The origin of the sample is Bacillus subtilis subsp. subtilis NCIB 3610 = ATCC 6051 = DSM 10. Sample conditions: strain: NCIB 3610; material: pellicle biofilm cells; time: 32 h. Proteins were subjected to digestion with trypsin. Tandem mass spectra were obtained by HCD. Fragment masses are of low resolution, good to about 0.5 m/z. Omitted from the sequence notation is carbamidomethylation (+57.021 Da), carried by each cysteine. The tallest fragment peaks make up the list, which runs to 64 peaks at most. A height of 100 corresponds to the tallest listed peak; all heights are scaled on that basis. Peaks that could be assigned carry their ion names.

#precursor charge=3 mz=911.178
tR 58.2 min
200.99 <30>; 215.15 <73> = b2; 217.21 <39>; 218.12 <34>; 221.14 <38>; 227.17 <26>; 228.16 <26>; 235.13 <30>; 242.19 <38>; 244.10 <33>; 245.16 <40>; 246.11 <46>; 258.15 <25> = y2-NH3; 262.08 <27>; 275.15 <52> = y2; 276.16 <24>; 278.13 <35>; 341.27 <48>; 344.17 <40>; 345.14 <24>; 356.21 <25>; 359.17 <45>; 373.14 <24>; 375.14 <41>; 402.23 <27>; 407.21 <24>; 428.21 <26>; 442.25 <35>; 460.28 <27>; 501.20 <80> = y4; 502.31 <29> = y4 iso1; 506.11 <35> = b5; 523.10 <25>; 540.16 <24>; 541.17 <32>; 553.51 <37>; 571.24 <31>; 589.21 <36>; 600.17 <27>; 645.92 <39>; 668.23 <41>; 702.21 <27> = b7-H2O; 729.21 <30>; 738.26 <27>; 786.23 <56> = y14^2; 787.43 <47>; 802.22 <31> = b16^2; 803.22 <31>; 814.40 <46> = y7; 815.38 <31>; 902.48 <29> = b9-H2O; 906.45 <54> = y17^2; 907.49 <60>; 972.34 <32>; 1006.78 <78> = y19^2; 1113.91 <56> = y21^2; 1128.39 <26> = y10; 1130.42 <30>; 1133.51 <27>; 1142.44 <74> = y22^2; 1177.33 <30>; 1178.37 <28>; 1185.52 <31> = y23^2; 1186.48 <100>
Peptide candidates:
* ITFSGTLTVGALAEELGKEPSELIKK [45%]
* ITFSGTLTVGALAEELGKEPSEIIKK [45%]
Measured neutral mass: 2730.512 Da